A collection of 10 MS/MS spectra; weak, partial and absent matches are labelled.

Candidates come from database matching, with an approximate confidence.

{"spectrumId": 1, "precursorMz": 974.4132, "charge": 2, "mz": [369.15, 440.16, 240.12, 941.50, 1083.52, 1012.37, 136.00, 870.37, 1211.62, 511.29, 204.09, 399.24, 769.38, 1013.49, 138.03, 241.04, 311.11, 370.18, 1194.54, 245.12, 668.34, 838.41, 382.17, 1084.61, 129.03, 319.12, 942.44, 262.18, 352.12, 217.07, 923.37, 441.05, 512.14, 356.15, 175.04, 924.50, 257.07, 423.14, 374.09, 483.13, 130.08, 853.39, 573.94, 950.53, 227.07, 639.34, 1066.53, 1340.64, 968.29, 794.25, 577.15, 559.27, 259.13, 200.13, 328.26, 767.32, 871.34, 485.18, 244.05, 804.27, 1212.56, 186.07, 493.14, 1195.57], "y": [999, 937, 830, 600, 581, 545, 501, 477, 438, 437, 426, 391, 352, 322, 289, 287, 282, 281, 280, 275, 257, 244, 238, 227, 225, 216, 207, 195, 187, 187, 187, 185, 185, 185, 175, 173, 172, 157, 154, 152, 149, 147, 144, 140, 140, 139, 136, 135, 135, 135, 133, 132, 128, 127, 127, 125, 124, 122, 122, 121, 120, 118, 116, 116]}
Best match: [-17.0265]-QQEAAQQAAATTAS[+79.9663]EHSR [0.90]; else [-17.0265]-QQEAAQQAAATT[+79.9663]ASEHSR [0.10]
These differ only in where the modification sits.
Mass error: -0.1 ppm
From protein: Sodium channel protein type 1 subunit alpha (Scn1a, A2APX8)
Position in protein: 454-471
Organism: Mus musculus
Ion assignments, assuming the first: 175.04 is y1 | 240.12 is b2 | 245.12 is y2-NH3 | 262.18 is y2 | 352.12 is b3-NH3 | 369.15 is b3 | 370.18 is b3 13C | 382.17 is y3-NH3 | 399.24 is y3 | 423.14 is b4-NH3 | 440.16 is b4 | 441.05 is b4 13C | 493.14 is b5-H2O | 511.29 is b5 | 512.14 is b5 13C | 639.34 is b6 | 668.34 is y6-H3PO4 | 767.32 is b7 | 769.38 is y7-H3PO4 | 838.41 is b8 | 870.37 is y8-H3PO4 | 871.34 is y8-H3PO4 13C | 941.50 is y9-H3PO4 | 942.44 is y9-H3PO4 13C | 968.29 is y8 | 1012.37 is y10-H3PO4 | 1013.49 is y10-H3PO4 13C | 1083.52 is y11-H3PO4 | 1084.61 is y11-H3PO4 13C | 1211.62 is y12-H3PO4 | 1212.56 is y12-H3PO4 13C

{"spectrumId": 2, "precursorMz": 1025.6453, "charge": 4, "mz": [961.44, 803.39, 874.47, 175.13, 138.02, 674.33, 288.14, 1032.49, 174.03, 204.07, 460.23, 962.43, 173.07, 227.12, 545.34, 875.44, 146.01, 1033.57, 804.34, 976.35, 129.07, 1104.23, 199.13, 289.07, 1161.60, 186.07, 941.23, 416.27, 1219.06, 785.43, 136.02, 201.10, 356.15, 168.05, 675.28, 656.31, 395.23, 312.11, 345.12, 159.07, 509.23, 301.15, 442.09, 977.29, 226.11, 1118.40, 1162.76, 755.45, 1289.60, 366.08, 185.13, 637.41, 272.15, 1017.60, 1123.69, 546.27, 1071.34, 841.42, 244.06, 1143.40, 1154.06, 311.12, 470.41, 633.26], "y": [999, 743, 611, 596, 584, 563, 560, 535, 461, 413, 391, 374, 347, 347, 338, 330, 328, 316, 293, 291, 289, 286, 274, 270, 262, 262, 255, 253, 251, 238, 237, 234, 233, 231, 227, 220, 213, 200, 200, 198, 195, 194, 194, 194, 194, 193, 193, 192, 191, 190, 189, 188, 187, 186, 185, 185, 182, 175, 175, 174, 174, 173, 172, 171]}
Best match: no reliable match

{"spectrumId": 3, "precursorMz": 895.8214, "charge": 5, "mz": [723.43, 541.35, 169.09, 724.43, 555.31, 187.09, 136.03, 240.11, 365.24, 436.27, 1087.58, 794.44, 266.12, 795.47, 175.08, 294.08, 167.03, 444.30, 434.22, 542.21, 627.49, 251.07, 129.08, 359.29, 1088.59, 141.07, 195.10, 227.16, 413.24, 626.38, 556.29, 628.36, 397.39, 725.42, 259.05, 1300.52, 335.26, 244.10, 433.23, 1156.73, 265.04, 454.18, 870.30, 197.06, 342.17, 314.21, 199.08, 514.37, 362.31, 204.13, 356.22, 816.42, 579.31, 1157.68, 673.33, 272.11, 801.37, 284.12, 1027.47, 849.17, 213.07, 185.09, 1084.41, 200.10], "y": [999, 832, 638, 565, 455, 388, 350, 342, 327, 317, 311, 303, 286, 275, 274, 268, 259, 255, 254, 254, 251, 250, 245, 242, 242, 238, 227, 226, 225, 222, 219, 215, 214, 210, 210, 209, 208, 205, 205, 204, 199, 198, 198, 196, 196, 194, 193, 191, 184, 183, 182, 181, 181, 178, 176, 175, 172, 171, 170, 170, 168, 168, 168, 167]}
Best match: unassigned

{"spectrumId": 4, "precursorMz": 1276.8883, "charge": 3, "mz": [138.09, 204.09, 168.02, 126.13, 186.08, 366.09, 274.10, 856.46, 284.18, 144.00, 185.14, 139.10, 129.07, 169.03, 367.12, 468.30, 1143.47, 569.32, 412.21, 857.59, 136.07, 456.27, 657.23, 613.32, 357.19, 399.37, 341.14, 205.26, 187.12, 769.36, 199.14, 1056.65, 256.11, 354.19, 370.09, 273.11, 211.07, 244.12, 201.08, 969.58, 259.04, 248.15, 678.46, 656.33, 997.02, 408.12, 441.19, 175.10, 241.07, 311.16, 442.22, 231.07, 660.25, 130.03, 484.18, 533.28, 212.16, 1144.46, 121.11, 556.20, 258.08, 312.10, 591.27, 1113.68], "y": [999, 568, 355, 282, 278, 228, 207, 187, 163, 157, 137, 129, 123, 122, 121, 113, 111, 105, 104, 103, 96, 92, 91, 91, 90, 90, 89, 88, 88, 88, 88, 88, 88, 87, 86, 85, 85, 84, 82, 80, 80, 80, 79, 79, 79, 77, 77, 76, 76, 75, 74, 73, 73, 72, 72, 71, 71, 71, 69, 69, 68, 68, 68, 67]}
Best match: none found

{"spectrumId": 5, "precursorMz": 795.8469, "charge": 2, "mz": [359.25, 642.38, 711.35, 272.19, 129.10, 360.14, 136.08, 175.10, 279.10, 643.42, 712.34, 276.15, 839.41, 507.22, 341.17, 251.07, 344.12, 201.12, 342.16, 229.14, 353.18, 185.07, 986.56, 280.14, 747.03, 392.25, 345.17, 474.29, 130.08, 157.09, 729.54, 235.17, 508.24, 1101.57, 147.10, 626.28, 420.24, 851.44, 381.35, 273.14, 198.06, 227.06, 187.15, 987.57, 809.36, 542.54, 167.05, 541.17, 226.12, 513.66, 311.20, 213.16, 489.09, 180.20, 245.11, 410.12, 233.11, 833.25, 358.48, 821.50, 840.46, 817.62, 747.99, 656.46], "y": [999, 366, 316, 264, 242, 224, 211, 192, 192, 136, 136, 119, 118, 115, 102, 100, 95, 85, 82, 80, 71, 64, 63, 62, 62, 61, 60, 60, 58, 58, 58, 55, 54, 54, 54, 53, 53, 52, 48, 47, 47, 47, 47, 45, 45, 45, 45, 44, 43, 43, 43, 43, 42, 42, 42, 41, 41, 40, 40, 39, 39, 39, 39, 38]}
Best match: YDLDFKS[+79.9663]PADPSR [0.99]
Mass error: +1.8 ppm
From protein: Gamma-enolase (Eno2, P17183)
Position in protein: 257-269
Organism: Mus musculus
Ion assignments: 157.09 is y1-H2O | 175.10 is y1 | 245.11 is y2-NH3 | 251.07 is a2 | 279.10 is b2 | 341.17 is y3-H2O | 359.25 is y3 | 360.14 is y3 13C | 392.25 is b3 | 420.24 is y8-H3PO4++ | 474.29 is y4 | 507.22 is b4 | 626.28 is a5 | 642.38 is y6 | 643.42 is y6 13C | 711.35 is y7-H3PO4 | 712.34 is y7-H3PO4 13C | 809.36 is y7 | 839.41 is y8-H3PO4 | 840.46 is y8-H3PO4 13C | 851.44 is b7-H3PO4 | 986.56 is y9-H3PO4 | 987.57 is y9-H3PO4 13C | 1101.57 is y10-H3PO4

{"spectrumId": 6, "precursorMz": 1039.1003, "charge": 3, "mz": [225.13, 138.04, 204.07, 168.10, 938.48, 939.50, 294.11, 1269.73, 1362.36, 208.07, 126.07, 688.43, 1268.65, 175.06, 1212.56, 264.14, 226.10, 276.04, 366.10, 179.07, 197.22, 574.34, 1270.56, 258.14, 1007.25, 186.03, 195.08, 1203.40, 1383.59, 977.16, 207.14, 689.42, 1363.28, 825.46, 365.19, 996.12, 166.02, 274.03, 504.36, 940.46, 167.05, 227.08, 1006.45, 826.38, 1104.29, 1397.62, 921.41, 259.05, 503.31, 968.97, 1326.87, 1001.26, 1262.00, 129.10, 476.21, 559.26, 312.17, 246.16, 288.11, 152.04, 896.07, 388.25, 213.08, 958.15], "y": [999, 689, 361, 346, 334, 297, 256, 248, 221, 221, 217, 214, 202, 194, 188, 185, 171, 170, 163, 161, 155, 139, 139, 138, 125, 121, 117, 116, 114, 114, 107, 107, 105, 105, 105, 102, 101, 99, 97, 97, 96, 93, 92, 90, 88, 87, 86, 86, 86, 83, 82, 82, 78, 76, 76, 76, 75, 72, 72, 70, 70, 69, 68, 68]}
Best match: no confident match

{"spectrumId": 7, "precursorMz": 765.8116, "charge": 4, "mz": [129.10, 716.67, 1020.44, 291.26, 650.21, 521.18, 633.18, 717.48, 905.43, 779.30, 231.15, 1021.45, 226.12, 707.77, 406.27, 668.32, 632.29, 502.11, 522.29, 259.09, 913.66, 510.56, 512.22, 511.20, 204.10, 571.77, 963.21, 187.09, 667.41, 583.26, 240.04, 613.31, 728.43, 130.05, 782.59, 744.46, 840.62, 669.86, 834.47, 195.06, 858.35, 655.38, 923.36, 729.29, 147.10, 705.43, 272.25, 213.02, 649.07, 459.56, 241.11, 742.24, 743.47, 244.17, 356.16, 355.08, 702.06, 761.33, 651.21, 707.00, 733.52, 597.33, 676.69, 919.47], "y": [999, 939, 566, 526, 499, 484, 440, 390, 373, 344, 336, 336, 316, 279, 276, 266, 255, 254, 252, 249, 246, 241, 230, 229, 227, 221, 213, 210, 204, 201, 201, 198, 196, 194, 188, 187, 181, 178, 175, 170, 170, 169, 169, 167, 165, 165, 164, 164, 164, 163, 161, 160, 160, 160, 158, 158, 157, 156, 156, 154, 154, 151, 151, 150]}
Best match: unknown

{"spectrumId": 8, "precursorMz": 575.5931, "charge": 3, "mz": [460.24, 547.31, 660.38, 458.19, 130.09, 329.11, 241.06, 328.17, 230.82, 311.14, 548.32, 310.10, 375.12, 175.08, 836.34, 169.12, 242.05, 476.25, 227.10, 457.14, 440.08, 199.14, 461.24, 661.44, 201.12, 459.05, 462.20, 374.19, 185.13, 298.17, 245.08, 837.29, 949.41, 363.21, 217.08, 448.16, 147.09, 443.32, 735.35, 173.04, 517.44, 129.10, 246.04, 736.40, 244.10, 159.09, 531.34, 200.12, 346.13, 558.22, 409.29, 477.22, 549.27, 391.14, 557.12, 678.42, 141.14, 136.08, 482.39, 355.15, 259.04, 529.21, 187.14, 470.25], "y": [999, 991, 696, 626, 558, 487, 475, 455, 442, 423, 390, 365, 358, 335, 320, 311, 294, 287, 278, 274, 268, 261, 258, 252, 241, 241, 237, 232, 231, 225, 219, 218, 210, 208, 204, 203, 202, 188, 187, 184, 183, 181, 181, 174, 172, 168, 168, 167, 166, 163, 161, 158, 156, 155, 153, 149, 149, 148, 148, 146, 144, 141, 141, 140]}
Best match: S[+79.9663]SHDWTTGLLSPSTR [0.60]; else SS[+79.9663]HDWTTGLLSPSTR [0.30]; else SSHDWTT[+79.9663]GLLSPSTR [0.05]
These differ only in where the modification sits.
From protein: A-kinase anchor protein SPHKAP (Sphkap, Q6NSW3)
Position in protein: 1200-1214
Organism: Mus musculus
Ion assignments, assuming the first: 159.09 is immonium W | 175.08 is y1 | 227.10 is a2 | 230.82 is y4++ | 298.17 is b5-H3PO4++ | 346.13 is y3-NH3 | 363.21 is y3 | 448.16 is b7++ | 460.24 is y4 | 461.24 is y4 13C | 529.21 is y5-H2O | 547.31 is y5 | 548.32 is y5 13C | 660.38 is y6 | 661.44 is y6 13C

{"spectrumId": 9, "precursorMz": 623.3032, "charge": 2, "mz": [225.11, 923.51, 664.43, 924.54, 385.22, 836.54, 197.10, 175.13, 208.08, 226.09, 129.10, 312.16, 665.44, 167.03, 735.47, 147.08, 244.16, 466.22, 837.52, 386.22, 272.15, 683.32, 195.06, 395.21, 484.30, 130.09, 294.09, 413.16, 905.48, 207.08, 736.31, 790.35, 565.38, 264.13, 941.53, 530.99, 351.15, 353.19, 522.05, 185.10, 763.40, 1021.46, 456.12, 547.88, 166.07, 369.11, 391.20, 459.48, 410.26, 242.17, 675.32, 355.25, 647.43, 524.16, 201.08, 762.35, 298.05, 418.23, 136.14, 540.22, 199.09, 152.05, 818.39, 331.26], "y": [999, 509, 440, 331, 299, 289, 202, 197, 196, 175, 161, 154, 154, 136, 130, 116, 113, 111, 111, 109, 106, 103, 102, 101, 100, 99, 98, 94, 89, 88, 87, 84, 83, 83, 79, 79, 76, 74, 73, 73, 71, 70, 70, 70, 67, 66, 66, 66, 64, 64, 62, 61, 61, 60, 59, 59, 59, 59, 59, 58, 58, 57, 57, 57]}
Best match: SHSTAPLS[+79.9663]PLR [0.99]
Mass error: +0.3 ppm
From protein: Rap guanine nucleotide exchange factor 3 (Rapgef3, Q8VCC8)
Position in protein: 852-862
Organism: Mus musculus
Ion assignments: 175.13 is y1 | 197.10 is a2 | 207.08 is b2-H2O | 208.08 is b2-NH3 | 225.11 is b2 | 294.09 is b3-H2O | 312.16 is b3 | 385.22 is y3 or a4 | 395.21 is b4-H2O | 413.16 is b4 | 466.22 is b5-H2O | 484.30 is b5 | 530.99 is y10-H3PO4++ | 647.43 is y5-H2O | 664.43 is y6-H3PO4 | 735.47 is y7-H3PO4 | 762.35 is y6 | 763.40 is b8-H3PO4 | 836.54 is y8-H3PO4 | 837.52 is y8-H3PO4 13C | 923.51 is y9-H3PO4 | 924.54 is y9-H3PO4 13C | 1021.46 is y9

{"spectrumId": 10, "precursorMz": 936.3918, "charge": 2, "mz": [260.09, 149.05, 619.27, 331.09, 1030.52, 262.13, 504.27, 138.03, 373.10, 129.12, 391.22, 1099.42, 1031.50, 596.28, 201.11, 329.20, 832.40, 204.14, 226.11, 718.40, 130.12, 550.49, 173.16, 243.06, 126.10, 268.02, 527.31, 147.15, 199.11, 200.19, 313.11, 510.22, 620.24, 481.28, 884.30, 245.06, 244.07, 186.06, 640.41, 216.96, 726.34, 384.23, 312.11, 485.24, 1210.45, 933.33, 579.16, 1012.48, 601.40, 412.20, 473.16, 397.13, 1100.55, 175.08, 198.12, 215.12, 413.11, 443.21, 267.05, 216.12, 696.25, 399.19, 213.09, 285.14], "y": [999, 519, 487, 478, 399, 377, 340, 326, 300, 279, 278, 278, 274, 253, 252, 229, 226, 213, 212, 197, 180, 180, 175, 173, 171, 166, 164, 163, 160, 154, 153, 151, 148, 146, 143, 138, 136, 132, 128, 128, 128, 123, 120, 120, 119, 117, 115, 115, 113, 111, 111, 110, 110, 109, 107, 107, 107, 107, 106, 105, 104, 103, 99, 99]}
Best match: MQAESQS[+79.9663]PTNVDLEDK [0.90]; else MQAES[+79.9663]QSPTNVDLEDK [0.10]
These differ only in where the modification sits.
Mass error: +1.8 ppm
From protein: 182 kDa tankyrase-1-binding protein (Tnks1bp1, P58871)
Position in protein: 1057-1072
Organism: Mus musculus
Ion assignments, assuming the first: 129.12 is y1-H2O | 147.15 is y1 | 243.06 is b2-NH3 | 245.06 is y2-NH3 | 260.09 is b2 | 262.13 is y2 | 313.11 is b3-H2O | 331.09 is b3 | 391.22 is y3 | 443.21 is b4-NH3 | 504.27 is y4 | 619.27 is y5 | 620.24 is y5 13C | 718.40 is y6 | 832.40 is y7 | 933.33 is y8 | 1012.48 is y9-H2O | 1030.52 is y9 | 1031.50 is y9 13C | 1099.42 is y10-H3PO4 | 1100.55 is y10-H3PO4 13C

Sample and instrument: Organism: Mus musculus. Measured on Orbitrap Fusion Lumos. Fragment tolerance: 0.5 m/z.